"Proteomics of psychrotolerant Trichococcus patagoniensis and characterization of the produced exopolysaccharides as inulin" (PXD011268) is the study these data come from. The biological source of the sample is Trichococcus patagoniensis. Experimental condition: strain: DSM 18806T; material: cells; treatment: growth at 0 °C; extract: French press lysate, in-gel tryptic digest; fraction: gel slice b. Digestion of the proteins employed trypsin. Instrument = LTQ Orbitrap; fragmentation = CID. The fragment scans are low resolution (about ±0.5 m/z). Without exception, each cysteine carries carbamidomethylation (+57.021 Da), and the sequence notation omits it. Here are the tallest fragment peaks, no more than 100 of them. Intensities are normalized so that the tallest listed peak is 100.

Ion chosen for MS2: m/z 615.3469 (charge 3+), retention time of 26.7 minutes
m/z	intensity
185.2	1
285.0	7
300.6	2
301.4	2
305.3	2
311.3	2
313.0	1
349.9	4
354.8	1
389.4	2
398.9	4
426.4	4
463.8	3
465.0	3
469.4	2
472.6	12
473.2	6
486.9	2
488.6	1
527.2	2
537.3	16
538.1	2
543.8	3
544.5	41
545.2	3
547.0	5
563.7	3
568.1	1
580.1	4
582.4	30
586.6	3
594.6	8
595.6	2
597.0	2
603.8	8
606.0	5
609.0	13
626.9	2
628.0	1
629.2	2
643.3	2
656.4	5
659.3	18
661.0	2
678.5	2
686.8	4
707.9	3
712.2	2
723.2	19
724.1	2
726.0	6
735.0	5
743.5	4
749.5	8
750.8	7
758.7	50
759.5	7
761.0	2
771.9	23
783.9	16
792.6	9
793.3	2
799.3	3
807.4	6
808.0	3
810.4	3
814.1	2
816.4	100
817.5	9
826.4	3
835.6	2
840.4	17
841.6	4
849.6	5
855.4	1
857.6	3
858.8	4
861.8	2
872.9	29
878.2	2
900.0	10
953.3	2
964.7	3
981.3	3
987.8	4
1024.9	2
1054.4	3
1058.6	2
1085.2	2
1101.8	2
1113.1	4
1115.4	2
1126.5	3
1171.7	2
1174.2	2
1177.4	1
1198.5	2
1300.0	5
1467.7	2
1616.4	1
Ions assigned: 472.6 = y8^2+, 537.3 = y9^2+, 544.5 = y14^3+, 582.4 = y15^3+, 594.6 = y10^2+, 656.4 = b6, 659.3 = y11^2+, 723.2 = y12^2+, 749.5 = b13^2+, 758.7 = y13^2+, 783.9 = b14-18^2+, 792.6 = b14^2+, 816.4 = y7 or y14^2+, 840.4 = b15-18^2+, 849.6 = b15^2+, 872.9 = y15^2+
Matches: {"VLDAKEDEQRLSLSIK": "high"}
Mods: none
Precursor error: +7.5 ppm
Intensity explained: 57%
Bonds covered: 11 of 15
Taxon: Trichococcus patagoniensis
Order not shown by the fragments: Q9-L13